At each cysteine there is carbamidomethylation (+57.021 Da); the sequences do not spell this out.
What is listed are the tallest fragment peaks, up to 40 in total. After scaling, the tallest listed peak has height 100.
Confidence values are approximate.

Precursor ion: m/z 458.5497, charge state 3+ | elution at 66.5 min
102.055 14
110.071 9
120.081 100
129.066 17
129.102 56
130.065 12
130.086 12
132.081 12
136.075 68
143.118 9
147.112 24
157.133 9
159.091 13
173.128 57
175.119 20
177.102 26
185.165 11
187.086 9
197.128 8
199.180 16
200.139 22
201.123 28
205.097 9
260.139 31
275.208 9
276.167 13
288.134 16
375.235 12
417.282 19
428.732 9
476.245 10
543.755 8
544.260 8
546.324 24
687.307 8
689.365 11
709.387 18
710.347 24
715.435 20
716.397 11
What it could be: {"TWDDFYEAAKK": "99%"}
Modifications: none | Precursor mass error: -1.9 ppm | Bonds covered: 7 of 10 | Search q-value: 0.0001 | Stretches of unproven order: T1-W2
What each peak is: imm. F at 120.081; imm. Y at 136.075; y1-H2O at 129.102; a2 at 260.139; y5 at 546.324; y1 at 147.112; AK internal at 200.139; y4 at 417.282; y6 at 709.387; b2 at 288.134; imm. E at 102.055; imm. W at 159.091; y1-NH3 at 130.086; y7(2+) at 428.732; y2 at 275.208; y9(2+) isotope at 544.260; y9(2+) at 543.755

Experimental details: Protein digestion was performed with trypsin.